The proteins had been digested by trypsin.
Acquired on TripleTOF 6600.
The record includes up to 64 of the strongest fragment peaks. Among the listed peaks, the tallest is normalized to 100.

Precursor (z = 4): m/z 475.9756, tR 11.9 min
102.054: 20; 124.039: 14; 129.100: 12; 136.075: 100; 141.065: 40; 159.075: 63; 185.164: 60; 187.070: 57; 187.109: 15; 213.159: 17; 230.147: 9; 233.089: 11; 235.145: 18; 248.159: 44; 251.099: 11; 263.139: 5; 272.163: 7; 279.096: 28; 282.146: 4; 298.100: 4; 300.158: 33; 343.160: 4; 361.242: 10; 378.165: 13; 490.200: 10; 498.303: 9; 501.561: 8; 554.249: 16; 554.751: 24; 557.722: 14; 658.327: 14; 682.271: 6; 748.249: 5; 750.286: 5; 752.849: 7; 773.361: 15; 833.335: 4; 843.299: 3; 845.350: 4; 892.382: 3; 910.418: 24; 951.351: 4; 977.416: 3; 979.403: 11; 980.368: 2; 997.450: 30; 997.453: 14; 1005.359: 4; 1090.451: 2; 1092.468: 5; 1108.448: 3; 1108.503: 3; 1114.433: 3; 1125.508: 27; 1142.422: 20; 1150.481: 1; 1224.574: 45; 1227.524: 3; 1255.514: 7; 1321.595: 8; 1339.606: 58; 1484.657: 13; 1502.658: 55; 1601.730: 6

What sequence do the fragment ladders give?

With m/z 475.9756 and charge 4+, the precursor has a neutral mass of 1899.873 Da.

The y series is read from the C-terminus and starts from water plus a proton (19.018):
y2 248.159: +229.141 = a mass that would fit K + T
y3 361.242: +113.083 = L/I
y4 498.303: +137.061 = H
y5 658.327: +160.024 = C(+57.02)
y6 773.361: +115.034 = D
y7 910.418: +137.057 = H
y8 997.453: +87.035 = S
y9 1125.508: +128.055 = Q
y10 1224.574: +99.066 = V
y11 1339.606: +115.032 = D
y12 1502.658: +163.052 = Y
y13 1601.730: +99.072 = V
End of the y ladder to MH+: 299.15 = a mass that would fit L/I + W

b series, reading in from the N-terminus, initial value a proton (1.007):
b 187.070: +186.063 = a mass that would fit W, or A + D, or E + G
b 300.158: +113.088 = L/I

So far the sequence reads {186.063}LVYDVQSHDC(cam)HL{229.141}, with masses in place of the unread parts. Mass does not tell L from I, so L stands for either.

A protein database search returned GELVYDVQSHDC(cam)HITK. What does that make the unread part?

186.063 Da is GE, whose residues add up to 186.064.
229.141 Da is TK, whose residues add up to 229.143.
The peptide's calculated mass is 1899.879 Da.

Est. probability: 99%
What each peak is: Imm-E = 102.054; y1-H2O+ = 129.100; Imm-Y = 136.075; a2+ = 159.075; int LV-CO = 185.164; b2+ = 187.070; int LV = 213.159; y2-H2O+ = 230.147; int VY-CO = 235.145; y2+ = 248.159; int YD-CO = 251.099; int VY = 263.139; a3+ = 272.163; int YD = 279.096; b3-H2O+ = 282.146; int C(cam)H = 298.100; b3+ = 300.158; int DVQ = 343.160; y3+ = 361.242; int VYD = 378.165; y4+ = 498.303; y12+++ = 501.561; y9-H2O++ = 554.249; y9-NH3++ = 554.751; y5+ = 658.327; y6+ = 773.361; y7+ = 910.418; y8+ = 997.453; y9+ = 1125.508; y10+ = 1224.574; y11-H2O+ = 1321.595; y11+ = 1339.606; y12-H2O+ = 1484.657; y12+ = 1502.658; y13+ = 1601.730